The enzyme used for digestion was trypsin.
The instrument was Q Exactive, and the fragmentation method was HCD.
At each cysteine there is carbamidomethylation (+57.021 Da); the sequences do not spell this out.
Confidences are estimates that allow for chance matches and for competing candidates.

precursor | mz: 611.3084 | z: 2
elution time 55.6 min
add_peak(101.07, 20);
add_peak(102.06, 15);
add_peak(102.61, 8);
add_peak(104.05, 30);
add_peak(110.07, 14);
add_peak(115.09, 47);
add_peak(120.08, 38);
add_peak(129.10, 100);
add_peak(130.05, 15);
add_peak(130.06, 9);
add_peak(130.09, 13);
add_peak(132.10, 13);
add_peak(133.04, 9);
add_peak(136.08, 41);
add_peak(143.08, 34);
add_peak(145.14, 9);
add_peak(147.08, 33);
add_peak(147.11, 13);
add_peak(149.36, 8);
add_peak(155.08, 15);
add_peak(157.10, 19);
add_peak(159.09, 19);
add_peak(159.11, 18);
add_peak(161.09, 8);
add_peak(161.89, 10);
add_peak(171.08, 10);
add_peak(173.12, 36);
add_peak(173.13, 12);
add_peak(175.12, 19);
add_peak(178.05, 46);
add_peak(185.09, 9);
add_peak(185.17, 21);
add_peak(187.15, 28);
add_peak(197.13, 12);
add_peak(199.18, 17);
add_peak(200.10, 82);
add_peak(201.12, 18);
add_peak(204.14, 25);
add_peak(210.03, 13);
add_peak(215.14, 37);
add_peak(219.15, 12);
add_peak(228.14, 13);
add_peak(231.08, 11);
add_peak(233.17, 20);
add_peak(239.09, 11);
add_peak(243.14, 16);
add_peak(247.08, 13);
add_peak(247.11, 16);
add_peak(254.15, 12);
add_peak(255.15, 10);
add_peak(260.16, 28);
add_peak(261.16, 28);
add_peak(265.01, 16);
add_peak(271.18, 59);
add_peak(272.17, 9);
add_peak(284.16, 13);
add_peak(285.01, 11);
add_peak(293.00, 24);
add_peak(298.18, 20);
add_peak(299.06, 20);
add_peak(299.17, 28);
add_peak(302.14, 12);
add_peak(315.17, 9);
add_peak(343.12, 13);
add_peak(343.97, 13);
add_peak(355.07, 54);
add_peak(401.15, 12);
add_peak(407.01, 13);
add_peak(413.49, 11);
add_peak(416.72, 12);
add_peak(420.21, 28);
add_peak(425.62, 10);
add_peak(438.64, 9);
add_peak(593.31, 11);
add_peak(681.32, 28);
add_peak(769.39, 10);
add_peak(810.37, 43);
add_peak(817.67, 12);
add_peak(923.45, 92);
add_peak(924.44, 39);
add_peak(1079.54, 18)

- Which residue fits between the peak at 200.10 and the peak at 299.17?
  Peak-to-peak difference 99.07; matches valine (V), residue mass 99.07.

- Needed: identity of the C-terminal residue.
  K, lysine.

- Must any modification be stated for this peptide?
  No, there is none to report.

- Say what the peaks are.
  imm(E) = 102.06, a2 = 115.09, imm(F) = 120.08, y1-H2O = 129.10, y1-NH3 = 130.09, b2 = 143.08, y1 = 147.11, b3 = 200.10, y2 = 204.14, int AGV = 228.14, a4 = 271.18, b4 = 299.17, y3-H2O = 315.17, y4 = 420.21, y6 = 681.32, y7 = 810.37, y8 = 923.45, y10 = 1079.54

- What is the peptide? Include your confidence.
  AAGVLENFSEGK
Probability: 99%
Runners-up: none found

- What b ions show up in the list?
  b2, b3 and b4.

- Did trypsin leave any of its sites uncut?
  None present.